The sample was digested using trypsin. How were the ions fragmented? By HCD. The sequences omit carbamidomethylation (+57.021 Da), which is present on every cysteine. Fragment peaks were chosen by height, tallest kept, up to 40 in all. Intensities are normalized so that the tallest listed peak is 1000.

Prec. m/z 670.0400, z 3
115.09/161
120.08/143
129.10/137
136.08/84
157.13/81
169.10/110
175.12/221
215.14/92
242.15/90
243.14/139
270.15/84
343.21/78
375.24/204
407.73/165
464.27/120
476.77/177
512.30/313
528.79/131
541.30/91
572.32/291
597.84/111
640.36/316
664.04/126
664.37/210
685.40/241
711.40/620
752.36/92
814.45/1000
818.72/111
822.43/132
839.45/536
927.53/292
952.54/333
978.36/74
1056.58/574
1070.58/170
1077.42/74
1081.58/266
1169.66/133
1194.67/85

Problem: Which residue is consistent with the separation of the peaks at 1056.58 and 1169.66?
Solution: Gap: 113.08 | Match: leucine or isoleucine (L/I) | Residue mass: 113.08

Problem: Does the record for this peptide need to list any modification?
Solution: No reportable modification.

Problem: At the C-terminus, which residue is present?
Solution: Arginine, R.

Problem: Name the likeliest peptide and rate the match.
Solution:
- RTVNTLEIELQAQHSLR: 0.99

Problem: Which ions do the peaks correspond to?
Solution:
* 175.12 = y1
* 215.14 = internal TL
* 242.15 = internal LQ
* 243.14 = internal LE
* 343.21 = b6++
* 375.24 = y3
* 407.73 = b7++
* 464.27 = b8++
* 476.77 = y8++
* 512.30 = y4
* 528.79 = b9++
* 541.30 = y9++
* 572.32 = b5
* 597.84 = y10++
* 640.36 = y5
* 664.04 = precursor-H2O+++
* 664.37 = precursor-NH3+++
* 685.40 = b6
* 711.40 = y6
* 814.45 = b7
* 822.43 = y7-NH3
* 839.45 = y7
* 927.53 = b8
* 952.54 = y8
* 1056.58 = b9
* 1081.58 = y9
* 1169.66 = b10
* 1194.67 = y10

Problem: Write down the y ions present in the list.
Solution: y1, y3, y4, y5, y6, y7, y8, y9 and y10.

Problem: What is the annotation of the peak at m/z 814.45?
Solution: Ion b7 is the peak at m/z 814.45: the first 7 residues (RTVNTLE), charge 1+.